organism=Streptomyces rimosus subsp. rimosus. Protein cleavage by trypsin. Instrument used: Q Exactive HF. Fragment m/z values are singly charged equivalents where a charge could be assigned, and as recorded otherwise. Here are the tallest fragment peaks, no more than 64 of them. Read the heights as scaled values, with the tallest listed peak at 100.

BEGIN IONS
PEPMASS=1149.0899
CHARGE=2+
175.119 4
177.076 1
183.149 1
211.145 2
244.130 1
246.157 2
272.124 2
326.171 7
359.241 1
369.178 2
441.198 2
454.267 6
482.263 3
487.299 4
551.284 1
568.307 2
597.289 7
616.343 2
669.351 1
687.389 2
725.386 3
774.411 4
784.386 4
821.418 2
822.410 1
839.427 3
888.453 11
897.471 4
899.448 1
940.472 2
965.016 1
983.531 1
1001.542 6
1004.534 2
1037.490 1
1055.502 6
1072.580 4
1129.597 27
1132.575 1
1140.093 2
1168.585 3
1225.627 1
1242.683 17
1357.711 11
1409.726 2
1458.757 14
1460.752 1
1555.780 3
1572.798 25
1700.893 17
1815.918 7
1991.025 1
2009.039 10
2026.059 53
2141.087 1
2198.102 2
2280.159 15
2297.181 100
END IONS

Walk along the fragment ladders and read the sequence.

Taking the precursor at m/z 1149.0899 with its charge of 2+, we get a neutral mass of 2296.165 Da.

Here is the y series, read from the C-terminus and starting from water plus a proton (19.018):
y1 175.119: +156.101 = R
y2 246.157: +71.038 = A
y3 359.241: +113.084 = L/I
y4 487.299: +128.058 = Q
y5 616.343: +129.044 = E
y7 774.411: +158.068 = a gap (could be A + S, or G + T, in either order)
y8 888.453: +114.042 = N
y9 1001.542: +113.089 = L/I
y10 1072.580: +71.038 = A
y11 1129.597: +57.017 = G
y12 1242.683: +113.086 = L/I
y13 1357.711: +115.028 = D
y14 1458.757: +101.046 = T
y15 1572.798: +114.041 = N
y16 1700.893: +128.095 = K
y17 1815.918: +115.025 = D
y19 2026.059: +210.141 = a gap (could be L/I + P, in either order)
y20 2141.087: +115.028 = D
y21 2198.102: +57.015 = G
Last y ion to MH+: 99.07 = V

We read the b series from the N-terminus, starting from a proton (1.007):
b ion 272.124: +271.117 = a gap (could be D + R, in either order)
b ion 369.178: +97.054 = P
b ion 482.263: +113.085 = L/I
b ion 597.289: +115.026 = D
b ion 725.386: +128.097 = K
b ion 839.427: +114.041 = N
b ion 940.472: +101.045 = T
b ion 1055.502: +115.030 = D
b ion 1168.585: +113.083 = L/I
b ion 1409.726: +241.141 = a gap (could be L/I + Q, in either order)

Putting the steps together: VGDPLDKNTDLGALN{158.068}EQLAR. This is not a full sequence. L = Leu or Ile.

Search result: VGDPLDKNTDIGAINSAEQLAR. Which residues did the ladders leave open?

SA accounts for the 158.068 gap (calc. 158.069).
The peptide's calculated mass is 2296.166 Da.

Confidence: very high, 99%
Fragment annotation:
2297.181,precursor
2026.059,y19
1129.597,y11
1572.798,y15
1242.683,y12
1700.893,y16
1458.757,y14
1357.711,y13
888.453,y8
2009.039,y19-17
597.289,b6
1815.918,y17
326.171,int. DPL
1001.542,y9
1055.502,b10
454.267,a5
175.119,y1
1072.580,y10
774.411,y7
487.299,y4
1168.585,b11
725.386,b7
482.263,b5
1555.780,y15-17
839.427,b8
441.198,int. DPLD
2198.102,y21
369.178,b4
211.145,int. PL
246.157,y2
568.307,int. PLDKN
940.472,b9
1140.093,precursor-18^2+
272.124,b3
1004.534,y19-18^2+
616.343,y5
1409.726,b14
821.418,b8-18
2141.087,y20
244.130,a3
983.531,y9-18
183.149,int. PL-28
359.241,y3
1037.490,b10-18